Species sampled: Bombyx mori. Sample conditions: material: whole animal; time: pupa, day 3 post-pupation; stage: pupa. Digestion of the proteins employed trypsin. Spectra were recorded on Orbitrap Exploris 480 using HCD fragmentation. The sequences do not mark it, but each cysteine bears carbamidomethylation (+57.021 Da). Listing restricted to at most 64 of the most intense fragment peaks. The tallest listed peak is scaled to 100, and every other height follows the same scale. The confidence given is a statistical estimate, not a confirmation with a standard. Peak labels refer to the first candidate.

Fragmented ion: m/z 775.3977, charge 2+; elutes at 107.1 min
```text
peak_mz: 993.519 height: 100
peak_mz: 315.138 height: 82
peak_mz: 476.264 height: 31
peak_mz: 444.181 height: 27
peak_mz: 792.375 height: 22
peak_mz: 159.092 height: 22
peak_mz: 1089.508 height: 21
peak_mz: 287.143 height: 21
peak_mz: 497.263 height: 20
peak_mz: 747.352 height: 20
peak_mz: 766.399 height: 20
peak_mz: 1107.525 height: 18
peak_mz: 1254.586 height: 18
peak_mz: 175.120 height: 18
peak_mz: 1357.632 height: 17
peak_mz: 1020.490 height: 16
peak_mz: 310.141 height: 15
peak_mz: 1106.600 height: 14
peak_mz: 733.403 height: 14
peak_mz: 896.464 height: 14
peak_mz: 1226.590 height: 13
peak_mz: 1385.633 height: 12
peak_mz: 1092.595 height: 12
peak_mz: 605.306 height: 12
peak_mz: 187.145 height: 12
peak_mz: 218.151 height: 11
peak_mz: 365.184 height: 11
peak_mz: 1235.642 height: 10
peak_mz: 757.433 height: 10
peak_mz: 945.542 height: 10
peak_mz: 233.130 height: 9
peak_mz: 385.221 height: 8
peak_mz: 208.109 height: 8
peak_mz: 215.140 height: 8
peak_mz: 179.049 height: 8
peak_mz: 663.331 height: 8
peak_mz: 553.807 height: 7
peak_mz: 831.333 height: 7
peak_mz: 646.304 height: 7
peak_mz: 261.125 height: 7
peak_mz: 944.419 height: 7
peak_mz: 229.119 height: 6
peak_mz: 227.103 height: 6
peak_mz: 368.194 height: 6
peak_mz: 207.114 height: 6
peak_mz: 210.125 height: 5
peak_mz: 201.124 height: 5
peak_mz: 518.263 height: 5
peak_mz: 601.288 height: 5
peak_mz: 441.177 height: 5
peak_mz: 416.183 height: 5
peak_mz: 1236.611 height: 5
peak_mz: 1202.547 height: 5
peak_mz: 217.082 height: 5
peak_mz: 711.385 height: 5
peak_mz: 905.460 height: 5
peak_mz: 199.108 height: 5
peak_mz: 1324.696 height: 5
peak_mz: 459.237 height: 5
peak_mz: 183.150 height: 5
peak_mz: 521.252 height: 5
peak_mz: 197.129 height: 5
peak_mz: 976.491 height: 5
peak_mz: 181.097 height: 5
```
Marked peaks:
201.124	y2-NH3
208.109	b2-H2O
218.151	y2
310.141	b3-NH3
441.177	b4-NH3
601.288	b10-H2O²⁺
711.385	y12²⁺
766.399	prec-H2O²⁺
831.333	b7-H2O
944.419	b8-H2O
945.542	y8
1092.595	y9
1202.547	b10-NH3
1324.696	y11
Peptide candidates:
- QPTMFEDIKEIAK	0.80
- another sequence or form	0.20
Observed mass: 1548.781 Da